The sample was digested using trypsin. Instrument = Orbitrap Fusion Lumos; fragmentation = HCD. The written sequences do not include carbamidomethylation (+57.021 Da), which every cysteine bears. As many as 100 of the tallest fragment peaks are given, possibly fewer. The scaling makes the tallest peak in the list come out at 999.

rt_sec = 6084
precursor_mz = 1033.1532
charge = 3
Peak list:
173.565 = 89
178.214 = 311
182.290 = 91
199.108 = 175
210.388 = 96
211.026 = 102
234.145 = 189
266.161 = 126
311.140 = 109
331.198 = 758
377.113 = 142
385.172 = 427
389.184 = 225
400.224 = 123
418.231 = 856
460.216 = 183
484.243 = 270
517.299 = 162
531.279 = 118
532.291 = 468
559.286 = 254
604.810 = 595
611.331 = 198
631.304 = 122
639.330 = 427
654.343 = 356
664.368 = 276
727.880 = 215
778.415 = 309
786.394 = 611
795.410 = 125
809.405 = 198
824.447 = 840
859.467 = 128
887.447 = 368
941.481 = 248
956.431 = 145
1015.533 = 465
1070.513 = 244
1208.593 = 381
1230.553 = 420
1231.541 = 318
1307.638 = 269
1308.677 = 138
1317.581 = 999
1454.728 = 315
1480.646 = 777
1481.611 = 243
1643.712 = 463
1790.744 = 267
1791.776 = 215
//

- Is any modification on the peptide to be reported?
  Modifications to report: none.

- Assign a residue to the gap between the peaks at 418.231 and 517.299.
  Subtraction gives 99.068, which matches the residue mass of valine (V) (99.068).

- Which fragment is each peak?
  234.145 (y2 +SK), 331.198 (y3 +P), 418.231 (y4 +S), 517.299 (y5 +V), 664.368 (y6 +F), 778.415 (y7 +N), 941.481 (y8 +Y), 1070.513 (y9 +E), 1230.553 (y10 +C), 1317.581 (y11 +S), 1480.646 (y12 +Y), 1643.712 (y13 +Y), 1790.744 (y14 +F), 266.161 (b2 +HK), 824.447 (b7), 1208.593 (b11), 604.810 (b11²⁺), 654.343 (b12²⁺ +V), 1454.728 (b13 +F), 727.880 (b13²⁺), 809.405 (b14²⁺ +Y), 400.224 (y4-H2O), 531.279 (b10-H2O²⁺), 199.108 (internal PT), 311.140 (internal FY), 377.113 (internal SCE), 385.172 (internal PTGE), 484.243 (internal PTGEV), 559.286 (internal PFSQV)

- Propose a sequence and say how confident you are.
  HKPFSQVPTGEVFYYSCEYNFVSPSK (high, 99%)